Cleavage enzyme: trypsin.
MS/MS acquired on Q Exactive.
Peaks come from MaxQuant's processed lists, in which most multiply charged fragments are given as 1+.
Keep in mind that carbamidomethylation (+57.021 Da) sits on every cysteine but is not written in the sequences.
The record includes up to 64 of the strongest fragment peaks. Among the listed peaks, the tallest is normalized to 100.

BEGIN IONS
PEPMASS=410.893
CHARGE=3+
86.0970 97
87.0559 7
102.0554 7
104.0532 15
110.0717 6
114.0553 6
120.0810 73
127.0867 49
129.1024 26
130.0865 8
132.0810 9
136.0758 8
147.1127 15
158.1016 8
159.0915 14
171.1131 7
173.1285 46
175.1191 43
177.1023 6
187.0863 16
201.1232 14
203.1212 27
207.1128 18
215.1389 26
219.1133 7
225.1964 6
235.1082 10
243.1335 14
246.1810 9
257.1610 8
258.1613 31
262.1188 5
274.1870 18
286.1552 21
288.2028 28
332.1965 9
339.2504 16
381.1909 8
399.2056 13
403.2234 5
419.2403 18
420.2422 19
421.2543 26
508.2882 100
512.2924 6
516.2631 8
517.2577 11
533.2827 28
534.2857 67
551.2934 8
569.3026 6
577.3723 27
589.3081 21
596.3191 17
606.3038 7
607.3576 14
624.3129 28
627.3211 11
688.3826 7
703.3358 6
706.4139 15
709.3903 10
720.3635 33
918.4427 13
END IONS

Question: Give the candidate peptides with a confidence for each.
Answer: SKGFGFVSFVR
ID confidence: 99%
Close rivals: -

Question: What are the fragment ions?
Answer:
y1+ +R	175.1191
y2+ +V	274.1870
y3+ +F	421.2543
y4+ +S	508.2882
y5+ +V	607.3576
b6+	624.3129
y2-NH3+	257.1610
b6-H2O+	606.3038
a6+	596.3191
GFG internal	262.1188
imm(F)	120.0810

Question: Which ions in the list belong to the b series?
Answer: b6.

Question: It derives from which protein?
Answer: RRM domain-containing protein (NEMVEDRAFT_v1g133070, A7SUY1), residues 127 to 137.